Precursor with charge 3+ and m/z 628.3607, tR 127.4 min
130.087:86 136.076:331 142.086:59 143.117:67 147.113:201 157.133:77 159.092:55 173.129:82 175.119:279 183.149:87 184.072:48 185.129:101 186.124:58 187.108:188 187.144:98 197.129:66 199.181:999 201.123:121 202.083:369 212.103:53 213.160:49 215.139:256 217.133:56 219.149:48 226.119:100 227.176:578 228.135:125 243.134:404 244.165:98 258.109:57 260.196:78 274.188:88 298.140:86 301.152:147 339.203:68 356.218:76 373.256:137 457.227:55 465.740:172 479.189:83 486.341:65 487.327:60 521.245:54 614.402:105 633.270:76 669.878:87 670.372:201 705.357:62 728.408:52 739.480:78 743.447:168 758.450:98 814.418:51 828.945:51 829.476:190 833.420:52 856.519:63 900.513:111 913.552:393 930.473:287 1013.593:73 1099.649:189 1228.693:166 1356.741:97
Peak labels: 199.18 a(2), 227.18 b(2), 243.13 int LE, 913.55 y(8), 202.08 int SN, 175.12 y(1), 215.14 int LE-CO, 670.37 y(11)-NH3(2+), 1099.65 y(9), 743.45 y(6), 1228.69 y(10), 301.15 int SNV, 373.26 y(3), 228.14 int VQ, 201.12 int LS, 614.40 y(5), 1356.74 y(11), 274.19 y(2), 669.88 y(11)-H2O(2+), 173.13 int LS-CO, 486.34 y(4), 856.52 y(7), 258.11 int QE, 728.41 y(12)(2+), 828.95 y(14)(2+), 213.16 int IV, 184.07 int SN-H2O
Top candidate: LLSNVQEK[Carboxymethyl]GLEQIVVR
Estimated probability: 75%
Lower-ranked matches: none found

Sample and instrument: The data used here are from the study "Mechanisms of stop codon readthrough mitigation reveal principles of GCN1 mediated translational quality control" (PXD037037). Organisms in this study: Caenorhabditis elegans and Homo sapiens. Proteins were cut into peptides with trypsin. Run on Q Exactive HF, fragmented with HCD.